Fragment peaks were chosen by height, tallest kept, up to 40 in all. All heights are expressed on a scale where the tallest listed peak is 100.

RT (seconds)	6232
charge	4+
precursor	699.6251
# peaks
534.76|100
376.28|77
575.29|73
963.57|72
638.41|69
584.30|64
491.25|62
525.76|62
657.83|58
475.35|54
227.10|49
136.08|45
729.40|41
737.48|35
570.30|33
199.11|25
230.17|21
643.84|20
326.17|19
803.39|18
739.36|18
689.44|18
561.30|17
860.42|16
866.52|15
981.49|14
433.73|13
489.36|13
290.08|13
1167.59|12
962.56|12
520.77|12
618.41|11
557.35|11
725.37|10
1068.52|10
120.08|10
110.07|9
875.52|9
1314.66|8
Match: [TMT6plex]-DLVGDHDSVFYQNLPEVYVK[TMT6plex] (0.99)
Calculated monoisotopic mass: 2794.4583 Da; Share of listed intensity explained: 87%; Backbone bonds with an ion: 16 of 19; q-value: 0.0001; Protein match: CRISPR-associated protein TM1801 (Dhaf_2185, B8FSK8); Protein positions: 52-71; Protein's organism: Desulfitobacterium hafniense
Annotation: 110.07 -> Imm-H, 120.08 -> Imm-F, 136.08 -> Imm-Y, 199.11 -> int. PE-CO, 227.10 -> int. PE, 230.17 -> cleaved tag, 326.17 -> int. PEV, 376.28 -> y(1), 433.73 -> b(6)²⁺, 475.35 -> y(2), 491.25 -> b(7)²⁺, 525.76 -> b(8)-H2O²⁺, 534.76 -> b(8)²⁺, 557.35 -> b(3), 575.29 -> b(9)-H2O²⁺, 584.30 -> b(9)²⁺, 638.41 -> y(3), 657.83 -> b(10)²⁺, 729.40 -> b(5), 737.48 -> y(4), 739.36 -> b(11)²⁺, 803.39 -> b(12)²⁺, 860.42 -> b(13)²⁺, 866.52 -> y(5), 963.57 -> y(6), 981.49 -> b(7), 1068.52 -> b(8), 1167.59 -> b(9), 1314.66 -> b(10)

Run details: Sampled organism(s): Desulfitobacterium hafniense DCB-2. The sample: strain: DCB-2; material: cells; extract: OFF-Gel peptide fraction; fraction: 01. Enzyme used for proteolysis: trypsin. Data were collected with HCD fragmentation on Orbitrap Fusion Lumos.